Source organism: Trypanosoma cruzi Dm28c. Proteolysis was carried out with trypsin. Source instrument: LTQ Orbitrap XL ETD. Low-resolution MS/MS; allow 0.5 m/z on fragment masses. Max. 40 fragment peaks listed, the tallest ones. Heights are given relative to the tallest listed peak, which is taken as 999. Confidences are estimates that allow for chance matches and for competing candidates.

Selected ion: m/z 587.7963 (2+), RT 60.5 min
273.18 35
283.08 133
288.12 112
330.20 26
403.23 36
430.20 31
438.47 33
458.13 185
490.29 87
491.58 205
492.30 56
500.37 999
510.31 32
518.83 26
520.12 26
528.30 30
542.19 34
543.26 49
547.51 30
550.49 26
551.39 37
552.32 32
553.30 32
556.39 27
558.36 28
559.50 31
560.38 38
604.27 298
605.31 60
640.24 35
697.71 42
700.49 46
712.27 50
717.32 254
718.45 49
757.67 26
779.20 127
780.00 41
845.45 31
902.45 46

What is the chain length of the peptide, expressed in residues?
Number of residues: 10.

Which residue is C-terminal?
The residue is arginine (R).

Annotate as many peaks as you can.
288.12: y2 | 403.23: y3 | 490.29: y4 | 604.27: y5 | 717.32: y6 | 845.45: y7 | 902.45: y8 | 500.37: y9++ | 273.18: b2 | 330.20: b3 | 458.13: b4 | 553.30: b5-H2O | 430.20: a4 | 543.26: a5 | 605.31: y5 isotope | 718.45: y6 isotope

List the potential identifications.
- [Formyl]-FPGQLNSDLR [90%]

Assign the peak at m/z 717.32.
For m/z 717.32, the assignment is y6: the last 6 residues (LNSDLR), charge 1+.

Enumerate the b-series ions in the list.
b2, b3 and b4.